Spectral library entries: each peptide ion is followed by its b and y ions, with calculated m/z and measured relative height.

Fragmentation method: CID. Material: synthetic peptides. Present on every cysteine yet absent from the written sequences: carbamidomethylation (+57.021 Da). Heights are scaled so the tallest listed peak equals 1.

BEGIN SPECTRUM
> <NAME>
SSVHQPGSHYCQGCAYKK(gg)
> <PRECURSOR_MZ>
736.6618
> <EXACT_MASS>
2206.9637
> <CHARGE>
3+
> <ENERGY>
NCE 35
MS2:
261.156	0.10 [y1]
389.251	0.08 [y2]
411.199	0.13 [b4]
459.215	0.07 [b9 2+]
484.735	0.01 [y7 2+]
539.257	0.34 [b5]
540.747	0.11 [b10 2+]
552.314	0.08 [y3]
564.750	0.03 [y8 2+]
620.762	0.08 [b11 2+]
623.351	0.06 [y4]
646.282	0.56 [y9 2+]
684.791	0.09 [b12 2+]
693.331	0.04 [b7]
713.302	0.10 [b13 2+]
714.811	0.11 [y10 2+]
758.327	0.04 [y11 2+]
780.363	0.04 [b8]
783.382	0.08 [y5]
786.838	0.07 [y12 2+]
793.317	0.06 [b14 2+]
828.836	0.08 [b15 2+]
835.364	1.00 [y13 2+]
840.403	0.17 [y6]
899.393	0.10 [y14 2+]
910.367	0.18 [b16 2+]
917.422	0.08 [b9]
968.462	0.32 [y7]
974.415	0.17 [b17 2+]
1017.457	0.02 [y16 2+]
1080.486	0.03 [b10]
1128.492	0.09 [y8]
1291.556	0.04 [y9]
1669.721	0.01 [y13]
END SPECTRUM

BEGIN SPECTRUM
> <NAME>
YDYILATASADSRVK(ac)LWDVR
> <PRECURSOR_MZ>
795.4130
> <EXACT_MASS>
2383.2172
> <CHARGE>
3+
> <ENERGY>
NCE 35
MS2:
274.187	0.06 [y2]
279.098	0.03 [b2]
288.150	0.02 [y4 2+]
389.214	0.03 [y3]
429.745	0.04 [y6 2+]
442.161	0.15 [b3]
479.279	0.02 [y7 2+]
555.245	0.15 [b4]
557.330	0.06 [y8 2+]
575.294	0.09 [y4]
600.846	0.10 [y9 2+]
658.359	0.17 [y10 2+]
668.329	0.18 [b5]
688.378	0.14 [y5]
693.878	0.23 [y11 2+]
714.344	0.11 [b13 2+]
737.394	0.43 [y12 2+]
739.366	0.26 [b6]
763.878	0.29 [b14 2+]
772.913	0.46 [y13 2+]
823.436	0.48 [y14 2+]
840.414	0.09 [b7]
848.931	0.07 [b15 2+]
858.955	0.92 [y15 2+]
905.473	0.15 [b16 2+]
911.451	0.08 [b8]
915.497	1.00 [y16 2+]
957.552	0.06 [y7]
972.039	0.36 [y17 2+]
998.483	0.09 [b9]
1053.571	0.33 [y18 2+]
1056.026	0.10 [b18 2+]
1069.520	0.04 [b10]
1105.560	0.09 [b19 2+]
1111.084	0.07 [y19 2+]
1113.653	0.02 [y8]
1184.547	0.02 [b11]
1200.685	0.15 [y9]
1427.680	0.02 [b13]
1526.749	0.01 [b14]
END SPECTRUM

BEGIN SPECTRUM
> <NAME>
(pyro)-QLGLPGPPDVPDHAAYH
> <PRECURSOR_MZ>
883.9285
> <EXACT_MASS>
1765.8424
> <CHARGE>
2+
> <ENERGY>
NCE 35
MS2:
319.140	0.01 [y2]
390.177	0.01 [y3]
395.229	0.02 [b4]
549.303	0.02 [b6]
598.273	0.05 [y5]
609.781	0.13 [y11 2+]
638.291	0.02 [y12 2+]
686.818	1.00 [y13 2+]
743.409	0.02 [b8]
771.870	0.02 [y15 2+]
806.394	0.02 [b16 2+]
810.353	0.19 [y7]
909.421	0.07 [y8]
1024.448	0.01 [y9]
1054.557	0.02 [b11]
1121.501	0.04 [y10]
1218.554	0.09 [y11]
1275.575	0.03 [y12]
1372.628	0.05 [y13]
1448.717	0.02 [b15]
1611.780	0.04 [b16]
END SPECTRUM

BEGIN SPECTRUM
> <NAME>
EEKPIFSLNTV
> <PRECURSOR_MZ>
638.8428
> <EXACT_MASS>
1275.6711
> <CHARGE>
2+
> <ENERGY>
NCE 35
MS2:
219.134	0.17 [y2]
259.092	0.06 [b2]
333.177	0.20 [y3]
387.187	0.09 [b3]
416.216	0.20 [b7 2+]
446.261	0.17 [y4]
509.800	0.03 [y9 2+]
529.779	0.09 [b9 2+]
533.293	0.49 [y5]
574.322	0.06 [y10 2+]
580.303	1.00 [b10 2+]
597.324	0.23 [b5]
680.361	0.54 [y6]
744.393	0.34 [b6]
831.425	0.23 [b7]
890.498	0.51 [y8]
944.509	0.31 [b8]
1018.593	0.11 [y9]
1058.552	0.31 [b9]
END SPECTRUM

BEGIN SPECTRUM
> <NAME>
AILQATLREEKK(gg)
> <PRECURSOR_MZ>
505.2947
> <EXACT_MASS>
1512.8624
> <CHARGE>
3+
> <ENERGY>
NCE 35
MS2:
185.128	0.05 [b2]
298.213	0.02 [b3]
389.251	0.01 [y2]
402.222	0.01 [y5 2+]
426.271	0.01 [b4]
434.274	0.02 [b8 2+]
458.764	0.02 [y6 2+]
497.308	0.03 [b5]
498.795	0.05 [b9 2+]
544.807	0.07 [y8 2+]
608.836	0.20 [y9 2+]
647.336	0.03 [y4]
665.378	1.00 [y10 2+]
END SPECTRUM

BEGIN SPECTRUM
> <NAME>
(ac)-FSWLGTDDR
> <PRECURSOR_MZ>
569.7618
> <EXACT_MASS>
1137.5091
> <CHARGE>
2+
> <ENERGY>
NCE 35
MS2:
175.119	0.05 [y1]
277.118	0.03 [b2]
282.125	0.01 [y5 2+]
290.146	0.12 [y2]
338.667	0.01 [y6 2+]
405.173	0.11 [y3]
431.706	0.06 [y7 2+]
463.198	0.45 [b3]
475.222	0.38 [y8 2+]
506.221	0.16 [y4]
563.242	1.00 [y5]
576.282	0.33 [b4]
633.303	0.12 [b5]
676.326	0.43 [y6]
734.351	0.10 [b6]
849.378	0.03 [b7]
862.405	0.06 [y7]
949.437	0.05 [y8]
964.405	0.05 [b8]
END SPECTRUM

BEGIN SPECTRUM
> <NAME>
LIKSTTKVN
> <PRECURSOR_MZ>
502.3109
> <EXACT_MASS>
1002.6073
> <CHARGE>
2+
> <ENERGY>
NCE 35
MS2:
227.175	0.08 [b2]
232.129	0.03 [y2]
355.270	0.04 [b3]
360.224	0.03 [y3]
386.750	0.04 [b7 2+]
389.227	1.00 [y7 2+]
436.284	0.38 [b8 2+]
442.302	0.15 [b4]
445.769	0.16 [y8 2+]
461.272	0.14 [y4]
543.350	0.01 [b5]
562.320	0.11 [y5]
644.398	0.04 [b6]
649.352	0.44 [y6]
772.493	0.13 [b7]
777.446	0.32 [y7]
871.561	0.17 [b8]
890.531	0.02 [y8]
END SPECTRUM

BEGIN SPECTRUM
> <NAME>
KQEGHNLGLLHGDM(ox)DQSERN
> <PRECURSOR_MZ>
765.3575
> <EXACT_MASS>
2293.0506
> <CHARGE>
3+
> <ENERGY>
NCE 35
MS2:
289.162	0.02 [y2]
386.203	0.02 [b3]
432.720	0.01 [b8 2+]
489.262	0.05 [b9 2+]
505.237	0.03 [y4]
545.804	0.07 [b10 2+]
580.284	0.03 [b5]
602.736	0.14 [y10 2+]
614.333	0.20 [b11 2+]
633.295	0.16 [y5]
642.844	0.03 [b12 2+]
659.278	0.05 [y11 2+]
694.327	0.03 [b6]
700.357	0.18 [b13 2+]
715.820	0.05 [y12 2+]
744.331	1.00 [y13 2+]
748.322	0.12 [y6]
773.875	0.01 [b14 2+]
800.873	0.04 [y14 2+]
807.411	0.03 [b7]
831.389	0.23 [b15 2+]
857.894	0.04 [y15 2+]
864.432	0.02 [b8]
895.357	0.13 [y7]
926.424	0.05 [y16 2+]
938.934	0.01 [b17 2+]
954.935	0.16 [y17 2+]
977.516	0.05 [b9]
1003.455	0.14 [b18 2+]
1010.384	0.15 [y8]
1019.456	0.21 [y18 2+]
1067.406	0.26 [y9]
1083.485	0.08 [y19 2+]
1090.600	0.16 [b10]
1204.465	0.06 [y10]
1317.549	0.01 [y11]
END SPECTRUM

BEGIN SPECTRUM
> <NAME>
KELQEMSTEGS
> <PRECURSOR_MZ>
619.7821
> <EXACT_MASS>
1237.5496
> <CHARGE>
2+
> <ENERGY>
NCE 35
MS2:
258.145	0.03 [b2]
371.229	0.03 [b3]
474.229	0.01 [b8 2+]
480.194	0.01 [y5]
499.287	0.04 [b4]
567.261	0.03 [b10 2+]
611.234	0.05 [y6]
740.277	1.00 [y7]
868.335	0.13 [y8]
981.419	0.06 [y9]
END SPECTRUM

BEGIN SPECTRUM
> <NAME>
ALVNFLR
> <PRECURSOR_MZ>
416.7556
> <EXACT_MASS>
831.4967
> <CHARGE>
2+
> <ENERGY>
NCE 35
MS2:
175.119	0.05 [y1]
185.128	0.40 [b2]
284.197	0.16 [b3]
288.203	0.08 [y2]
324.695	0.21 [y5 2+]
381.237	0.08 [y6 2+]
398.240	0.06 [b4]
435.271	0.11 [y3]
545.308	0.03 [b5]
549.314	0.49 [y4]
648.383	1.00 [y5]
658.392	0.04 [b6]
END SPECTRUM

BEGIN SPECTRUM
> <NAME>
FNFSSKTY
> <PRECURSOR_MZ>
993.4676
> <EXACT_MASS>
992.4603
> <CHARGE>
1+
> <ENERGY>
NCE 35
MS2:
409.187	0.10 [b3]
411.224	0.07 [y3]
496.219	0.08 [b4]
498.256	0.08 [y4]
583.251	0.13 [b5]
585.288	0.08 [y5]
711.346	0.35 [b6]
732.356	0.13 [y6]
812.394	1.00 [b7]
846.399	0.02 [y7]
END SPECTRUM

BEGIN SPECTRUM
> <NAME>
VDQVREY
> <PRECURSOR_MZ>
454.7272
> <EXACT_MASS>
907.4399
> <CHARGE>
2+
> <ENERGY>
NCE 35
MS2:
182.081	0.29 [y1]
215.103	0.46 [b2]
311.124	0.07 [y2]
343.161	0.35 [b3]
347.680	0.46 [y5 2+]
364.190	0.16 [b6 2+]
405.193	0.06 [y6 2+]
442.230	0.22 [b4]
467.225	0.74 [y3]
566.293	0.64 [y4]
598.331	0.30 [b5]
694.352	1.00 [y5]
727.373	0.41 [b6]
809.379	0.30 [y6]
END SPECTRUM